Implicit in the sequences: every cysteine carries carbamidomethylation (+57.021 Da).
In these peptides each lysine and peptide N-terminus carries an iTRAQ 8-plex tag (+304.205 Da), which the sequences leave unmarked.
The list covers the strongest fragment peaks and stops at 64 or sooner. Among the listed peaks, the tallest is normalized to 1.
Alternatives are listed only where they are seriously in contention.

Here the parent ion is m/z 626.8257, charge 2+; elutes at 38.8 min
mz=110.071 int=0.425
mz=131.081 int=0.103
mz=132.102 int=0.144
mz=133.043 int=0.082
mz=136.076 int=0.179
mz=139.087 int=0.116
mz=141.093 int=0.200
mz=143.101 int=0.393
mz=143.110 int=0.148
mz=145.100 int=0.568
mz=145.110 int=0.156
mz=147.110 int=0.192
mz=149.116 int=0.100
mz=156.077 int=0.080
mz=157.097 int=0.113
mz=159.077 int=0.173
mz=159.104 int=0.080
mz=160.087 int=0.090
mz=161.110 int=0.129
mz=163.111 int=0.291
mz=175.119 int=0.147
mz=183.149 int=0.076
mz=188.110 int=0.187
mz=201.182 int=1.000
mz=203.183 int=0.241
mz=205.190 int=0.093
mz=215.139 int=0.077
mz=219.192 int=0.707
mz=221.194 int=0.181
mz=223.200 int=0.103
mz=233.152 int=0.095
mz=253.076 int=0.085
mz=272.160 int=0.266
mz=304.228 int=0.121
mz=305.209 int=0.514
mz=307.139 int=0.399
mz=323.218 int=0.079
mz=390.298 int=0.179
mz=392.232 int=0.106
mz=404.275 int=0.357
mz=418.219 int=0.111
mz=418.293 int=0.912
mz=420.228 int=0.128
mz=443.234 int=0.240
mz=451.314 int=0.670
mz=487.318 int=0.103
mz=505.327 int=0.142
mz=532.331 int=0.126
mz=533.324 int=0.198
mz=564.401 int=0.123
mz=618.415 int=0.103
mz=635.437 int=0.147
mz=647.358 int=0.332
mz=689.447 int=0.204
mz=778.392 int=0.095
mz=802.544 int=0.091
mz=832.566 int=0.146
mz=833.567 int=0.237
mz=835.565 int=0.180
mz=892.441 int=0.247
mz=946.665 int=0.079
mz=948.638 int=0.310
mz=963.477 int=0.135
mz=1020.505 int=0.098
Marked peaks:
132.10	y1
215.14	y2-H2O
233.15	y2
272.16	y3-H2O
305.21	whole tag
404.28	b1
418.22	y5
532.33	b2
647.36	b3
778.39	b4
892.44	b6
963.48	b7
1020.51	b8
Sequence: VQDMGGAGTL
Confidence in the match: good
Mods: only the fixed ones
Molecular formula: C45[13C]7H89N14[15N]O18S
Calculated mass: 1251.6436 Da
Precursor error: -5.4 ppm
Share of listed intensity explained: 19%
Backbone bonds with an ion: 9 of 9
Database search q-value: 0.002
Taxon: Penaeus vannamei
Observed mass: 1251.637 Da
Order not shown by the fragments: none

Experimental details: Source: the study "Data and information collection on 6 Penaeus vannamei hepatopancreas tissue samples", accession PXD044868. The sample was sourced from Penaeus vannamei. Experimental condition: material: hepatopancreas; treatment: white spot syndrome virus infection; time: 12 h post infection. The protease here was trypsin. The mass spectrometer was Q Exactive HF.